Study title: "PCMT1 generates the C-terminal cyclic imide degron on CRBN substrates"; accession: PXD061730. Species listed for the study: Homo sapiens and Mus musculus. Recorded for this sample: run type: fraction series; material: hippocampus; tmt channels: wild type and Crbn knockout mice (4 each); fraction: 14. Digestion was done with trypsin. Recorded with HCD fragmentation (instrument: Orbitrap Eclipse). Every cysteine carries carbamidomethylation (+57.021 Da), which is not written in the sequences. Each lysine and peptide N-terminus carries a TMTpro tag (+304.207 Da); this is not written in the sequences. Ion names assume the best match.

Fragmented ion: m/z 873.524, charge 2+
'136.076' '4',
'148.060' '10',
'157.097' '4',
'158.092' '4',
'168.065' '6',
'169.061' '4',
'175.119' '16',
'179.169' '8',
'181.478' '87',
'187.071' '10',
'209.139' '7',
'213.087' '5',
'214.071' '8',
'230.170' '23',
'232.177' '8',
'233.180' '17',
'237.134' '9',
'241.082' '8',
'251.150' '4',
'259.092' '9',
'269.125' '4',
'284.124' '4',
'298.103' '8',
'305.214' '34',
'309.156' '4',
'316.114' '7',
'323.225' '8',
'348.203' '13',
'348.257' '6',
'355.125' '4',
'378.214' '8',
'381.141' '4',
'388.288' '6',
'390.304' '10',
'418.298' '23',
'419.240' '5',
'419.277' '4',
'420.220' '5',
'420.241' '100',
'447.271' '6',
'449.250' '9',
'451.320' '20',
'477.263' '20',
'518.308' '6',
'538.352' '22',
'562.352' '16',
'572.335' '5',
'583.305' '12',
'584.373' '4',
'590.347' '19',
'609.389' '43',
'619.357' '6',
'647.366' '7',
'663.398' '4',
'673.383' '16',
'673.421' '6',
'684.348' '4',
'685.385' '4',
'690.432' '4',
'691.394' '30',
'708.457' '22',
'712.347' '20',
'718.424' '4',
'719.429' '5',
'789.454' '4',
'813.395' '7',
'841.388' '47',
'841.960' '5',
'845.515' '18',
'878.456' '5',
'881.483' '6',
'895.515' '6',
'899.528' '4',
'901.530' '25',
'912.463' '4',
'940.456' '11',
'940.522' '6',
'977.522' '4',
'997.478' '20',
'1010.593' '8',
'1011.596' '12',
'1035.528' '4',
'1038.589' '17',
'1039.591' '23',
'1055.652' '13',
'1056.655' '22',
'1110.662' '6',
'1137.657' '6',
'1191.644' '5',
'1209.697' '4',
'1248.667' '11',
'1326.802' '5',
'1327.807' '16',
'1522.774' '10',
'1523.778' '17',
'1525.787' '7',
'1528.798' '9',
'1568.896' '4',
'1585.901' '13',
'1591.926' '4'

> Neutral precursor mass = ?
1745.033 Da, the result of (m/z minus 1.00728) times 2.

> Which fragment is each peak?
[(305.214, "cleaved tag"), (348.203, "internal-PLH"), (420.241, "b1"), (447.271, "internal-PLHV"), (449.250, "internal-TPLH"), (451.320, "y1"), (477.263, "b2"), (518.308, "internal-PLHVA"), (538.352, "y2"), (562.352, "a3"), (572.335, "b3-18"), (590.347, "b3"), (609.389, "y3"), (663.398, "a4"), (673.383, "b4-18"), (691.394, "b4"), (708.457, "y4"), (845.515, "y5"), (901.530, "b6"), (1010.593, "a7"), (1038.589, "b7"), (1055.652, "y7"), (1137.657, "b8"), (1326.802, "y10")]

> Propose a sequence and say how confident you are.
N[Deamidated]GITPLHVASK (99%)

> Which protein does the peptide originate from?
Ankyrin-2 (ANK2, Q01484, Homo sapiens), residues 265 to 275 (other genes whose proteins hold it: 1).

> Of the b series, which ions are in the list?
b1, b2, b3, b4, b6, b7 and b8.

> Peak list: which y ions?
y1, y2, y3, y4, y5, y7 and y10.

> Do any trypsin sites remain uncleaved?
Missed sites: 0.